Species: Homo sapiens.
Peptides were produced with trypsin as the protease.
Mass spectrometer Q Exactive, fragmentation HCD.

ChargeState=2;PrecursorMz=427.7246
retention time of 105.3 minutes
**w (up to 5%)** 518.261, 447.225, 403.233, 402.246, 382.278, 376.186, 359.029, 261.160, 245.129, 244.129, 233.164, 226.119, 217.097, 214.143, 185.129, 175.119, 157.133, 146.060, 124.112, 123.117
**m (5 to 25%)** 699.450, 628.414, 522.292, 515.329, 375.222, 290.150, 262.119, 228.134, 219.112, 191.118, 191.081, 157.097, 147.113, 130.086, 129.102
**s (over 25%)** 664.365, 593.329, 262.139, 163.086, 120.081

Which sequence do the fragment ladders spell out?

Neutral mass 853.435 Da (precursor m/z 427.7246, 2+).

y-ion series, C-terminus onward, starting at 19.018 (water plus a proton):
y1 147.113: +128.095 = K
y2 262.139: +115.026 = D
y3 375.222: +113.083 = L/I
y4 522.292: +147.070 = F
y5 593.329: +71.037 = A
y6 664.365: +71.036 = A
Step from the last y ion to MH+: 190.08 = F with the terminal +43.01

The b ladder begins at 1.007 (a proton) and is read from the N-terminus:
b1 191.081: +190.074 = F with the terminal +43.01
b2 262.119: +71.038 = A

The matched peptide reads [+43.0058]-FAAFIDK and has a calculated mass of 853.433 Da. Caveat: nothing in these steps tells L from I.

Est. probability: 0.90
Fragment ions: imm. F at 120.081; y1-H2O at 129.102; y1-NH3 at 130.086; y1 at 147.113; a1 at 163.086; b1 at 191.081; int(AF-CO) at 191.118; int(AF) at 219.112; int(FI-CO) at 233.164; y2-H2O at 244.129; int(FI) at 261.160; b2 at 262.119; y2 at 262.139; int(AAF) at 290.150; y3 at 375.222; int(FID) at 376.186; int(AAFI) at 403.233; int(AFID) at 447.225; y4 at 522.292; y5 at 593.329; y6 at 664.365